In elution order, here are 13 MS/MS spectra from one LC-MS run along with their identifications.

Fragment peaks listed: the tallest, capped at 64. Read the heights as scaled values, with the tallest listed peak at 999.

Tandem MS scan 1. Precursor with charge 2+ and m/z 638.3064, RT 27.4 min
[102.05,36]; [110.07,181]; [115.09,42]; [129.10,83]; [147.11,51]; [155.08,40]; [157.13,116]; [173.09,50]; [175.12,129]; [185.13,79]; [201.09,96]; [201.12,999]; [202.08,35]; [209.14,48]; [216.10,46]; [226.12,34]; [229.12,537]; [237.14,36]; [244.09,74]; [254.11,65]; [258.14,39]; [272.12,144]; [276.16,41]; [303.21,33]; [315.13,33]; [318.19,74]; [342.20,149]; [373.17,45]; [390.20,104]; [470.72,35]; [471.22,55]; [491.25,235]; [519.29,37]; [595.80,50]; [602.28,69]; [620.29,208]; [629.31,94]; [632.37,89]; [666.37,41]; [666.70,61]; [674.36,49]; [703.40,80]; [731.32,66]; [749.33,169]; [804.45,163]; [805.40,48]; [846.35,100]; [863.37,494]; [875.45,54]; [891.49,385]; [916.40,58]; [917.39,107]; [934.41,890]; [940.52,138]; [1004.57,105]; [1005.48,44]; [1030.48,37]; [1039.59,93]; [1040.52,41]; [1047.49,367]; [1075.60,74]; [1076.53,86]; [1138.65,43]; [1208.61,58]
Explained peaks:
imm. E 102.05
y1-18 129.10
y1 147.11
internal IA-28 157.13
internal IA 185.13
a2 201.12
internal TN 216.10
b2 229.12
internal NE 244.09
y2-18 258.14
y2 276.16
internal ANE 315.13
b3 342.20
y3-17 373.17
y3 390.20
y4 491.25
y5-18 602.28
y5 620.29
y6-18 731.32
y6 749.33
y7-17 846.35
y7 863.37
y8-18 916.40
y8-17 917.39
y8 934.41
y9 1047.49
Best match: DIIANEETNEK
ID confidence: 99%
Also possible: none
Precursor mass error: -0.6 ppm | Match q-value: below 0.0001 | Source protein: DNA-directed RNA polymerase subunit (POLR2A, S8EXC5)

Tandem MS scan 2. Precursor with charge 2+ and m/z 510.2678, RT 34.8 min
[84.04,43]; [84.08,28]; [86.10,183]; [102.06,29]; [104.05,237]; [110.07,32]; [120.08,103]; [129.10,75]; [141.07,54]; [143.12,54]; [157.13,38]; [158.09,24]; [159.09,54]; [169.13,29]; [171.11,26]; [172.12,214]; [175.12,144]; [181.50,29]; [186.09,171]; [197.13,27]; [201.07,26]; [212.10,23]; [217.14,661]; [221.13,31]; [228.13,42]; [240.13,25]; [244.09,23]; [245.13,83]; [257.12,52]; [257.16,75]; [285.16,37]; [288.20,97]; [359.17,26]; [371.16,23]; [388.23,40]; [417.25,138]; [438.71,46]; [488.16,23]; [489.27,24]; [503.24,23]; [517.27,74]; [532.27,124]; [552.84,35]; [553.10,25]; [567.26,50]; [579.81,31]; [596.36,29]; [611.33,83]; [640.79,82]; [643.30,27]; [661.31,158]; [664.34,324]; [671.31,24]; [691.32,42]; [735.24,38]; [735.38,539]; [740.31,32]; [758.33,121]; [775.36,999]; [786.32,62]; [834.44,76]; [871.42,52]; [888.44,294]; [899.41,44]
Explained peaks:
imm. E-18 84.04
imm. E 102.06
imm. F 120.08
a3 158.09
y1 175.12
b3 186.09
internal GAV 228.13
y2-17 257.16
b4 285.16
y3 388.23
y4 517.27
y5 664.34
y6 735.38
y7 834.44
Best match: GGAVAFENVR
ID confidence: 99%
Also possible: none
Precursor mass error: +1.4 ppm | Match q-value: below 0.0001 | Source protein: ABC transporter ATM1 (TGME49_269000, S8EXU2)

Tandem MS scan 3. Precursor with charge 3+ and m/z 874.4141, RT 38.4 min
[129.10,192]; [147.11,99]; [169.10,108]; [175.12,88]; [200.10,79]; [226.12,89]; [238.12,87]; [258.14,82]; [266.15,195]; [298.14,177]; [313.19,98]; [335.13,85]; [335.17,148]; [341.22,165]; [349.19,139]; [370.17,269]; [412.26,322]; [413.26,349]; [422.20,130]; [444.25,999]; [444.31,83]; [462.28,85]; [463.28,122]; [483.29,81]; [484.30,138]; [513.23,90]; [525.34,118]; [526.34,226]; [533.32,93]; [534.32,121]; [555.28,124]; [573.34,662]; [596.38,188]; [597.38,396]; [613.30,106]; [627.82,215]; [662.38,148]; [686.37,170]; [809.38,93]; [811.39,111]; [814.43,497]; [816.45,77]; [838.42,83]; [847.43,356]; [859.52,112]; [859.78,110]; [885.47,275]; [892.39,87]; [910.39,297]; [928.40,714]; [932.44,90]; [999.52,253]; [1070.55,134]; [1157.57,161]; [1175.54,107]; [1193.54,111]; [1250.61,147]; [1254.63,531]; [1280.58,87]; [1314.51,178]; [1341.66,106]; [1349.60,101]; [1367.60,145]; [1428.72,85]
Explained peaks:
y1-18 129.10
y1 147.11
internal AP 169.10
internal AGA 200.10
internal GAP 226.12
y2-18 258.14
internal APP 266.15
internal EPA 298.14
internal AGAL 313.19
y6-17^2 335.17
internal PSAN 370.17
y4 444.25
b11^2 513.23
y5-18 555.28
y13^2 627.82
y6 686.37
y8 814.43
y18-18^2 838.42
y18^2 847.43
y9 885.47
b10-18 910.39
b10 928.40
y10 999.52
y11 1070.55
y12 1157.57
b13-18 1175.54
b13 1193.54
y13 1254.63
b14 1280.58
y14 1341.66
b15-18 1349.60
b15 1367.60
Best match: EGEDKPGSGAPPASSPSANAGALEPAEK
ID confidence: 90%
Also possible: none
Precursor mass error: -1.8 ppm | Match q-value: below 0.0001 | Source protein: AP2 domain transcription factor AP2X-1 (AP2X1, S8G6D4)

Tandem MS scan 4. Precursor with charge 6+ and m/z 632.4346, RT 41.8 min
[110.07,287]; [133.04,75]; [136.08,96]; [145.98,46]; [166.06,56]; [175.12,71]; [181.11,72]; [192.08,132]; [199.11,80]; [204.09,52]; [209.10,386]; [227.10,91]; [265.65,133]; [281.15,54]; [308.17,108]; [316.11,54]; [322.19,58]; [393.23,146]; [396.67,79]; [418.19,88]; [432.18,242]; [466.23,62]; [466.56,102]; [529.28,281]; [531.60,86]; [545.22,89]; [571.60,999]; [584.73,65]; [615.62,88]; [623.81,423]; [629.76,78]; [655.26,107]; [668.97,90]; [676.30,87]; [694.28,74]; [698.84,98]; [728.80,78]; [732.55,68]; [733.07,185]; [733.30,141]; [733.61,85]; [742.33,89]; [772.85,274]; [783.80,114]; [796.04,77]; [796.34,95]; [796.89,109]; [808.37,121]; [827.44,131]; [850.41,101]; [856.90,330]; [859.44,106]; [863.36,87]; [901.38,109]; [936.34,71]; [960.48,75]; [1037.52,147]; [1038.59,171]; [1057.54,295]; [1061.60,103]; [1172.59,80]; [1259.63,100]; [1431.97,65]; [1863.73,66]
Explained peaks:
imm. H 110.07
imm. C(cam) 133.04
imm. Y 136.08
y1 175.12
a2 181.11
b2 209.10
y4^2 265.65
b3 308.17
y5^2 322.19
y3 393.23
b9^2 432.18
y12^3 466.23
y9^2 529.28
y14^3 531.60
b11^2 545.22
y16^3 615.62
y17^3 668.97
b14-18^2 694.28
y12^2 698.84
y19^3 742.33
y14^2 796.89
y7 859.44
b9 863.36
y8 960.48
y9 1057.54
y10 1172.59
y11 1259.63
Best match: AHVSGHGGC[Carbamidomethyl]PESDNC[Carbamidomethyl]GYC[Carbamidomethyl]HDPVHSDPTSELHFAR
ID confidence: 99%
Also possible: none
Precursor mass error: +2.6 ppm | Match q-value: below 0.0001 | Source protein: C3H1-type domain-containing protein (TGME49_247450, A0A125YQ84)

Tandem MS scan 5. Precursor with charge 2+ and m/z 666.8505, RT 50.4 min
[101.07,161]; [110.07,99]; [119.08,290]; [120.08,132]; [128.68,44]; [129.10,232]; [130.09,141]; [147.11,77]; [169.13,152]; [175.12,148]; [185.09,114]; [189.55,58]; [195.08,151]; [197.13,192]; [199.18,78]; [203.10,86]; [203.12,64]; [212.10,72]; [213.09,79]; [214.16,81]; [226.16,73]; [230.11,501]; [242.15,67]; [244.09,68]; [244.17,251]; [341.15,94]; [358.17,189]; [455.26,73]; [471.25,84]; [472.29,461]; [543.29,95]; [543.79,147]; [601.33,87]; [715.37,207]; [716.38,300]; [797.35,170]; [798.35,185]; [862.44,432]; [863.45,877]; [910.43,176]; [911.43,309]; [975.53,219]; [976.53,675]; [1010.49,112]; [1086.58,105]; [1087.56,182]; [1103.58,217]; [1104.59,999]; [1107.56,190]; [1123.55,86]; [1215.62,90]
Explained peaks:
imm. Q 101.07
imm. F 120.08
y1 175.12
b2-18 212.10
b2-17 213.09
b2 230.11
b3-17 341.15
b3 358.17
y4-17 455.26
b4 471.25
y4 472.29
y9-18^2 543.29
y5 601.33
y6 715.37
y7 862.44
y8 975.53
y9 1103.58
Best match: TQQLFNEPTVR
ID confidence: 99%
Also possible: none
Precursor mass error: +2.3 ppm | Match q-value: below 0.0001 | Source protein: Uncharacterized protein (TGME49_306190, A0A125YVN5)

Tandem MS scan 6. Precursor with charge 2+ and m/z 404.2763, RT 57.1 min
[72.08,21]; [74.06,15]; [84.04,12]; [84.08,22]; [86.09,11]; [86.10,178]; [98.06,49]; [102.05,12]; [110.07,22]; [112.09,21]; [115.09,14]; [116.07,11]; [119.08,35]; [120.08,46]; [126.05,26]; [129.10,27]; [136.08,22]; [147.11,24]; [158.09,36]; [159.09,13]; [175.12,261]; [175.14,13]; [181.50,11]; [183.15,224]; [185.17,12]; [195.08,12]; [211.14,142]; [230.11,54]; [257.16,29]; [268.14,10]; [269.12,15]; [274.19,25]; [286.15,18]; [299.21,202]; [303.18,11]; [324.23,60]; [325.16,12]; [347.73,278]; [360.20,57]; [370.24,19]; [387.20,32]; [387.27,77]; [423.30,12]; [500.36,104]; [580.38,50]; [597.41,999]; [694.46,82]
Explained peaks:
imm. V 72.08
imm. L/I 86.10
imm. R-17 112.09
y1-17 158.09
y1 175.12
a2 183.15
b2 211.14
y2-17 257.16
y2 274.19
y5^2 299.21
internal PLI 324.23
y6^2 347.73
y3-17 370.24
y3 387.27
internal PLIV 423.30
y4 500.36
y5-17 580.38
y5 597.41
y6 694.46
Best match: LPPLIVR
ID confidence: 99%
Also possible: none
Precursor mass error: +0.3 ppm | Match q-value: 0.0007 | Source protein: SWI2/SNF2-containing protein RAD16 (RAD16, S8GFC4)

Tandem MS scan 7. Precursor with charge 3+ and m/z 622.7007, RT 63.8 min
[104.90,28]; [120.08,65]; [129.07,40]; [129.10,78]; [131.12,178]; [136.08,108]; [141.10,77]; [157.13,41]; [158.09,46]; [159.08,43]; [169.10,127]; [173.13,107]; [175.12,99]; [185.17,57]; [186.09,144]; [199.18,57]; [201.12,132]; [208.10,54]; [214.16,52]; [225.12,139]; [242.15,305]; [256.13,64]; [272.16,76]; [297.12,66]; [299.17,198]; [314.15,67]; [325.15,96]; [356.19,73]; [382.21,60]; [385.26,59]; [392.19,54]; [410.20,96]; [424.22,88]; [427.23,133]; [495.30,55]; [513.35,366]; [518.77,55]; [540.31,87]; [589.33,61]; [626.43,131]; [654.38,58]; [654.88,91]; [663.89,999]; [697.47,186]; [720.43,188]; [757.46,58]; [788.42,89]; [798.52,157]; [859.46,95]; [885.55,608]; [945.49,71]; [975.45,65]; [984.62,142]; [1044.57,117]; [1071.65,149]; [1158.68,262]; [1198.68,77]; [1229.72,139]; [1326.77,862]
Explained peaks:
y1-18 129.10
internal PA-28 141.10
internal NA-28 158.09
internal AS 159.08
internal PA 169.10
internal NA 186.09
a2 214.16
b2-17 225.12
b2 242.15
internal PAS 256.13
internal NAL 299.17
internal QNA 314.15
b3 356.19
b4-17 410.20
b4 427.23
y4 513.35
b5 540.31
y5 626.43
y13-18^2 654.88
y13^2 663.89
y6 697.47
y14^2 720.43
y7 798.52
y8 885.55
y9 984.62
y10 1071.65
y11 1158.68
y12 1229.72
y13 1326.77
Best match: LQNALPASSVSTALPIRK
ID confidence: 99%
Also possible: none
Precursor mass error: +3.7 ppm | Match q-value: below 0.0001 | Source protein: Uncharacterized protein (TGME49_269290, S8GIN8)

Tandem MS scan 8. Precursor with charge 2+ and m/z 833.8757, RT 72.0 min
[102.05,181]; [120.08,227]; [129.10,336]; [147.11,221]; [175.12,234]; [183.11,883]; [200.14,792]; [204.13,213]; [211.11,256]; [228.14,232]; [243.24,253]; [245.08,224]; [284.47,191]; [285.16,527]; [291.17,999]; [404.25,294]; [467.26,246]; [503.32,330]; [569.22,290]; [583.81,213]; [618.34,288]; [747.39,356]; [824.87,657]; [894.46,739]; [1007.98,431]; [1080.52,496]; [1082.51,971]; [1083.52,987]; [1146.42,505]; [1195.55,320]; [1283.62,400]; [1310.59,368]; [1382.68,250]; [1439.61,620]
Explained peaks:
imm. E 102.05
imm. F 120.08
y1-18 129.10
y1 147.11
a2 200.14
y2 204.13
b2-17 211.11
b2 228.14
internal ED 245.08
y3 291.17
y4 404.25
y5 503.32
b5-18 569.22
y6 618.34
y7 747.39
parent-18^2 824.87
y8 894.46
y10 1080.52
b10-18 1146.42
y11 1195.55
y13 1439.61
Best match: QVEDDGEFEDVLSGK
ID confidence: 99%
Also possible: none
Precursor mass error: -0.1 ppm | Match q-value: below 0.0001 | Source protein: Sas10 C-terminal domain-containing protein (TGME49_316900, S8EQE2)

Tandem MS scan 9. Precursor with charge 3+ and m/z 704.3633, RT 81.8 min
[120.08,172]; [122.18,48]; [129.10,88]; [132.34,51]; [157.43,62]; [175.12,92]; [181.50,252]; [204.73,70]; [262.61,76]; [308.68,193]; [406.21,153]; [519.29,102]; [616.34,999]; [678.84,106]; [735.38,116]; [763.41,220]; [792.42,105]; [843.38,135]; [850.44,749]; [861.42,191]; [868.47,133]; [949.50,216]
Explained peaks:
imm. F 120.08
y1 175.12
y6^2 308.68
y4 406.21
y5 519.29
y6 616.34
y7 763.41
y8 850.44
b7 861.42
y9 949.50
Best match: LKDQNFDISTVSFPLSSGR
ID confidence: 90%
Also possible: none
Precursor mass error: -0.7 ppm | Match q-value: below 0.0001 | Source protein: Dolichyl-diphosphooligosaccharide--protein glycosyltransferase (TGME49_203970, S8F2R5)

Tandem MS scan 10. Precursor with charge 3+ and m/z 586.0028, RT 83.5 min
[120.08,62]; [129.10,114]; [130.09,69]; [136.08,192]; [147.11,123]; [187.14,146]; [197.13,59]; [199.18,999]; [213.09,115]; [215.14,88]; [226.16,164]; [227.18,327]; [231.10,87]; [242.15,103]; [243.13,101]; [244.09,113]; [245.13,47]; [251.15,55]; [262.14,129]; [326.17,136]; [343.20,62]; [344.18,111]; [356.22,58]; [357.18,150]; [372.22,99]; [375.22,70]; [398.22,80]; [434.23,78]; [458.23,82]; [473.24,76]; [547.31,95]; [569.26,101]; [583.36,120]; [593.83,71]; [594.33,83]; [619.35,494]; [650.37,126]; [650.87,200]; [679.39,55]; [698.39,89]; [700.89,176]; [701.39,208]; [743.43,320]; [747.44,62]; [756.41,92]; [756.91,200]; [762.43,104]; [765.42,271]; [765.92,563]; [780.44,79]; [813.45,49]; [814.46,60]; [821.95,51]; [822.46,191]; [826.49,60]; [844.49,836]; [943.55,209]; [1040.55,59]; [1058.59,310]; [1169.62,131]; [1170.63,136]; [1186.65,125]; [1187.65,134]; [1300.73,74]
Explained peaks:
imm. F 120.08
y1-18 129.10
y1-17 130.09
y1 147.11
internal TL-28 187.14
internal VP 197.13
a2 199.18
internal ET-18 213.09
internal TL 215.14
internal PK 226.16
b2 227.18
internal ET 231.10
internal LQ 242.15
internal LE 243.13
internal QD 244.09
internal PF 245.13
y2 262.14
internal LET-18 326.17
internal TLQ 343.20
internal LET 344.18
b3 356.22
internal LQD 357.18
y3 375.22
internal TLQD 458.23
internal PFLD 473.24
internal PKPFL 583.36
y10^2 593.83
y10^2 isotope 594.33
y5 619.35
y11^2 650.37
y11^2 isotope 650.87
internal PKPFLD 698.39
y12^2 700.89
y12^2 isotope 701.39
y6 747.44
y13-18^2 756.41
y13^2 765.42
y14^2 821.95
y7-18 826.49
y7 844.49
y8 943.55
y9 1058.59
y10-17 1169.62
y10-17 isotope 1170.63
y10 1186.65
y10 isotope 1187.65
Best match: LLETLQDVPKPFLDK
ID confidence: 99%
Also possible: none
Precursor mass error: +2.7 ppm | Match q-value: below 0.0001 | Source protein: Arginyl-tRNA synthetase (TGME49_270690, S8GIW4)

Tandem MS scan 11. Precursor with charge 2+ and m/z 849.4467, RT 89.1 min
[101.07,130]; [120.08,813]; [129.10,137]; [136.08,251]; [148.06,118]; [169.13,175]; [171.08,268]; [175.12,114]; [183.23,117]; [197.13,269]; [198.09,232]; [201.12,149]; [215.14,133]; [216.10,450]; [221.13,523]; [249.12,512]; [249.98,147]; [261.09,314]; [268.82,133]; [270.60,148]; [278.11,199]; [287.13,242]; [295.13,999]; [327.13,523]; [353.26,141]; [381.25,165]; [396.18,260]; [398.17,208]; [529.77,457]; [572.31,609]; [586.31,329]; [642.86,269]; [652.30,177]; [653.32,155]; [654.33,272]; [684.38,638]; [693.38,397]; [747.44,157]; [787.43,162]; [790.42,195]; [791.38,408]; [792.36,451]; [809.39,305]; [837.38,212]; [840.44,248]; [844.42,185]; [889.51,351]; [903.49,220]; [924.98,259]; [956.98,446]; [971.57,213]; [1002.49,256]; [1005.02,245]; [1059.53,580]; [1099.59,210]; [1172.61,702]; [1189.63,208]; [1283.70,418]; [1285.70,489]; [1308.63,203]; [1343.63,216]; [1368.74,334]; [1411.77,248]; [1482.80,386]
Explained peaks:
a1 101.07
imm. F 120.08
y1 148.06
internal LT-18 197.13
b2-18 198.09
internal LT 215.14
b2 216.10
internal TF-28 221.13
internal TF 249.12
b3 287.13
y2 295.13
b4-17 327.13
internal PLGI 381.25
y3 396.18
b5-17 398.17
b12-18^2 529.77
b13-18^2 586.31
b14-18^2 642.86
b8-18 654.33
b15-18^2 693.38
b9-18 791.38
b9-17 792.36
b9 809.39
parent-18^2 840.44
y8 889.51
b11-17 1002.49
b12-17 1059.53
b13-17 1172.61
b13 1189.63
y12 1283.70
b14-17 1285.70
y14 1411.77
y15 1482.80
Best match: QSAGASAVHPLGILTFE
ID confidence: 99%
Also possible: none
Precursor mass error: +0.2 ppm | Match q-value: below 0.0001 | Source protein: WD domain, G-beta repeat-containing protein (TGME49_254500, S8GIK8)

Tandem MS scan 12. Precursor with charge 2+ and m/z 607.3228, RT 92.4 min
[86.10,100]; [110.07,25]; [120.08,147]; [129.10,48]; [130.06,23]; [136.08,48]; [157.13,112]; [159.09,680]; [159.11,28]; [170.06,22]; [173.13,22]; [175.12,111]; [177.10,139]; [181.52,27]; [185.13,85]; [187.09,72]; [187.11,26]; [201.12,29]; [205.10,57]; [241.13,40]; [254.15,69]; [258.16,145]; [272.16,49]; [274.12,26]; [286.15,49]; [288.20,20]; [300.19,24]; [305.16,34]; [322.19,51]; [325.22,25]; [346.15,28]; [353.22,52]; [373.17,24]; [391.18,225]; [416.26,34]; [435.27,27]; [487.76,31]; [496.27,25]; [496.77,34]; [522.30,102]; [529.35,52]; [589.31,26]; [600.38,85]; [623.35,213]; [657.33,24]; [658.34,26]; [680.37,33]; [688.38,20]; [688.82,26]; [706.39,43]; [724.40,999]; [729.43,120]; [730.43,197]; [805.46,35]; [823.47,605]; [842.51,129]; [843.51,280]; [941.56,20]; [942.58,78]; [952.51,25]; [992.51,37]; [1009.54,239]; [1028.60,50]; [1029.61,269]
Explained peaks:
imm. L/I 86.10
imm. F 120.08
imm. W 159.09
internal VT-28 173.13
y1 175.12
a2 177.10
b2-18 187.09
internal VT 201.12
b2 205.10
internal WV-28 258.16
internal WV 286.15
y2-17 305.16
y2 322.19
b3-18 373.17
b3 391.18
y3 435.27
y8-18^2 496.27
y8-17^2 496.77
y4 522.30
y5 623.35
y6-18 706.39
y6 724.40
y7-18 805.46
y7 823.47
y8-17 992.51
y8 1009.54
Best match: GFWVTTSIFR
ID confidence: 99%
Also possible: none
Precursor mass error: +1.6 ppm | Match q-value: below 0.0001 | Source protein: Bacterial alpha-2-macroglobulin MG10 domain-containing protein (TGME49_215910, A0A125YHY7)

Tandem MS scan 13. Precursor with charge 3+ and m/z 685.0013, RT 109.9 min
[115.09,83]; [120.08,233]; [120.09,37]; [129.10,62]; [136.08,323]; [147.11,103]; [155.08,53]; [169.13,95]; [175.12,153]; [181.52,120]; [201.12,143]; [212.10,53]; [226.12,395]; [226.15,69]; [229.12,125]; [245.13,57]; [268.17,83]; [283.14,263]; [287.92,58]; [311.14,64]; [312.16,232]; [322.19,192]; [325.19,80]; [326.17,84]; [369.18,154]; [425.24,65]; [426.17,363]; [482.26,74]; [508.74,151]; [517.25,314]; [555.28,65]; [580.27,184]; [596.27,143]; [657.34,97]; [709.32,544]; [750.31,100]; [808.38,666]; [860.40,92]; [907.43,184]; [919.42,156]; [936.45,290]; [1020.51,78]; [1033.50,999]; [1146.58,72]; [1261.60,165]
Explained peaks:
imm. F 120.08
imm. Y 136.08
internal GP 155.08
y1 175.12
internal DL-28 201.12
y3^2 226.12
internal DL 229.12
internal LGP 268.17
a2 283.14
b2 311.14
internal PVD 312.16
y2 322.19
internal PQV 325.19
internal DLP 326.17
internal GPVD 369.18
internal PVDL 425.24
b3 426.17
y8-17^2 508.74
y8^2 517.25
y4 580.27
b5 596.27
y5 709.32
y6 808.38
b8 907.43
y7-17 919.42
y7 936.45
b9 1020.51
y8 1033.50
y9 1146.58
y10 1261.60
Best match: YFDLGPVDLPQVEEEFR
ID confidence: 99%
Also possible: none
Precursor mass error: -0.9 ppm | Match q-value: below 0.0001 | Source protein: Bacterial alpha-2-macroglobulin MG10 domain-containing protein (TGME49_215910, A0A125YHY7)

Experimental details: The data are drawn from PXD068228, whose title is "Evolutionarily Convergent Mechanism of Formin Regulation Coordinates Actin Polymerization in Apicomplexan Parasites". The biological source of the sample is Toxoplasma gondii ME49. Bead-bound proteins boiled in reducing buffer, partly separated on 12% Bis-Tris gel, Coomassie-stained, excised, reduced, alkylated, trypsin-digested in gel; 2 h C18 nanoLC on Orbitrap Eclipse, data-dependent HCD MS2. Sample conditions: strain: ME49; extract: in-gel tryptic digest. The proteins were cleaved with trypsin. The instrument was Orbitrap Eclipse.